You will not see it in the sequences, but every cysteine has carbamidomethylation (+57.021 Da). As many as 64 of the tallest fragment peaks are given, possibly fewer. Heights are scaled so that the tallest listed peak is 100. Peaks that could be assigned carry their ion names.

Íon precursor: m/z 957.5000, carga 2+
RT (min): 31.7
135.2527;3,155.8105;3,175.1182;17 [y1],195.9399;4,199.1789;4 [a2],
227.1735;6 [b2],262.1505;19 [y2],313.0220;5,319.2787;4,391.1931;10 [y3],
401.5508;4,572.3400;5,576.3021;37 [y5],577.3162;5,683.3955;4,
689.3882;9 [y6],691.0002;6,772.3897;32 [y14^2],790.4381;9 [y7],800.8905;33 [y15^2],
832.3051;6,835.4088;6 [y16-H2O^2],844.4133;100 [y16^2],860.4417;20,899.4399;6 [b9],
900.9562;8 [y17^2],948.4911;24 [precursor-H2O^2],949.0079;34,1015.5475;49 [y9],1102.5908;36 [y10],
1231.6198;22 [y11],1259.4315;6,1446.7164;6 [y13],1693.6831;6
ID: LLSGPSQESPQTLGKESR, 99%
Modifications: none | Chemical formula: C80H136N24O30 | Theoretical neutral mass: 1912.9854 Da | Error: +0.0 ppm | Matched intensity: 79% | From protein: DNA-binding protein REPIN1 (REPIN1, Q9BWE0) | Protein positions: 19-36 | Protein's organism: Homo sapiens

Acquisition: Species of origin: Homo sapiens. Digestion protease: trypsin. For these spectra the fragmentation method was HCD.